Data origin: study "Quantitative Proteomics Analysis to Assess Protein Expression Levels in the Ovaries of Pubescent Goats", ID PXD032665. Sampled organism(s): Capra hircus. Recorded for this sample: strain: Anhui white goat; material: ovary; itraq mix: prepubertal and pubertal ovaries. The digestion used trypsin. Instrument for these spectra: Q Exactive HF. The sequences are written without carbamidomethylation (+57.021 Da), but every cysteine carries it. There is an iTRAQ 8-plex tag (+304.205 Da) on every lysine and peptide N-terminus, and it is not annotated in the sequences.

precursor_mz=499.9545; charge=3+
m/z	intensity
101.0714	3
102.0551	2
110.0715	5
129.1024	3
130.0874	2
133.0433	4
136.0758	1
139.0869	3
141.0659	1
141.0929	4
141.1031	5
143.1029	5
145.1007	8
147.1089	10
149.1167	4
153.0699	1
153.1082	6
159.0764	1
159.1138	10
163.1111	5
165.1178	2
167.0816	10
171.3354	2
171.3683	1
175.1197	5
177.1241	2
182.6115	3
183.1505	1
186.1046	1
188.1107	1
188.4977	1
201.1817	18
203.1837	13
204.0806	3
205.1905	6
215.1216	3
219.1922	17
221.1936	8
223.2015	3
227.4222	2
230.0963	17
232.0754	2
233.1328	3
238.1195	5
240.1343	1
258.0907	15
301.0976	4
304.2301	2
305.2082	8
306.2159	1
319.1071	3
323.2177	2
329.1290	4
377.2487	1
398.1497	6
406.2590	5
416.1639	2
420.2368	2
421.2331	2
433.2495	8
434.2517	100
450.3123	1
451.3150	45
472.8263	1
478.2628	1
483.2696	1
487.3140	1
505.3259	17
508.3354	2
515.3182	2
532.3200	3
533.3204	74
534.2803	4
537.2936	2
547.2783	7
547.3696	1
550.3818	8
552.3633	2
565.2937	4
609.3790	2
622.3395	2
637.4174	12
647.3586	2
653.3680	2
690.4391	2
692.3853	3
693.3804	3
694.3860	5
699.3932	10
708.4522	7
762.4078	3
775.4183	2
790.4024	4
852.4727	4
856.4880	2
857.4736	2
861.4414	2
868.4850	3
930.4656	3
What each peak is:
mz,ion
451.32,y(1)
550.38,y(2)
637.42,y(3)
708.45,y(4)
868.49,y(5)
483.27,y(6)^2
434.25,b(1)
533.32,b(2)
790.40,b(4)
861.44,b(5)
690.44,y(4)-18
930.47,b(6)-18
406.26,a(1)
505.33,a(2)
762.41,a(4)
141.07,int(AS-18)
159.08,int(AS)
204.08,int(CA-28)
230.10,int(PC-28)
232.08,int(CA)
258.09,int(PC)
319.11,int(CAS)
102.06,immonium E
133.04,immonium C(cam)
305.21,tag ion
Rank 1: EVPCASVK, confident
PTMs: only the fixed ones
Molecular formula: C51[13C]14H112N16[15N]2O19S
Monoisotopic mass: 1496.8482 Da
Precursor mass error: -4.4 ppm
Explained intensity: 54%
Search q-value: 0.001
From protein: Complement component C7 (C7, A0A452EW20)
Position in protein: 430-437
Protein's organism: Capra hircus